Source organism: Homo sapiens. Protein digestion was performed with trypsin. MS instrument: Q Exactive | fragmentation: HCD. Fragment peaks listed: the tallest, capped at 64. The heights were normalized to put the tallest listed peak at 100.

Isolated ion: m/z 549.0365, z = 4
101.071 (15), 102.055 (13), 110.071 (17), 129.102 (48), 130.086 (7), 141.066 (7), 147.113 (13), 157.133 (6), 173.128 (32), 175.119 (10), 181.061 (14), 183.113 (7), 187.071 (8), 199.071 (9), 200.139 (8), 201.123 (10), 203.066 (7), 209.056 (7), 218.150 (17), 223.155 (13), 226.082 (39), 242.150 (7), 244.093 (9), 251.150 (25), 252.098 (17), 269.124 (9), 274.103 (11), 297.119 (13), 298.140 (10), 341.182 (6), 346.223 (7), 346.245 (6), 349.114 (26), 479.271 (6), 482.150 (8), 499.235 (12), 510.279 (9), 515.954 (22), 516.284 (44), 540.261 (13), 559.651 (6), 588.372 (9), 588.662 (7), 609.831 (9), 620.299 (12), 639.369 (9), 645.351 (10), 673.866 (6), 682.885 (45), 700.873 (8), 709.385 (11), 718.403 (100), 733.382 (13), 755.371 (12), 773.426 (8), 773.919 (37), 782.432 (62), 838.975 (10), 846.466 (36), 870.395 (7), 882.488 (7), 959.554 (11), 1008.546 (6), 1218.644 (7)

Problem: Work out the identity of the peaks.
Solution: 147.113 (y1), 218.150 (y2), 346.245 (y3), 588.372 (y5), 1008.546 (y9), 639.369 (y11(2+)), 682.885 (y12(2+)), 718.403 (y13(2+)), 479.271 (y13(3+)), 782.432 (y14(2+)), 838.975 (y15(2+)), 559.651 (y15(3+)), 882.488 (y16(2+)), 588.662 (y16(3+)), 244.093 (b2), 129.102 (y1-H2O), 130.086 (y1-NH3), 200.139 (y2-H2O), 201.123 (y2-NH3), 773.426 (y14-H2O(2+)), 773.919 (y14-NH3(2+)), 226.082 (b2-H2O), 297.119 (b3-H2O), 102.055 (a1), 187.071 (internal AD), 203.066 (internal DS), 242.150 (internal LQ), 274.103 (internal ADS), 101.071 (immonium Q), 110.071 (immonium H)

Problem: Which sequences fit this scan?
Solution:
1. ENADSLQASLRPHADELKAK [99%]
Apparently also in the isolation window: HLLIGVSSDR, 2+, precursor 548.81. Ions: 175.119 (y1), 251.150 (b2), 620.299 (y6), 733.382 (y7), 846.466 (y8), 959.554 (y9)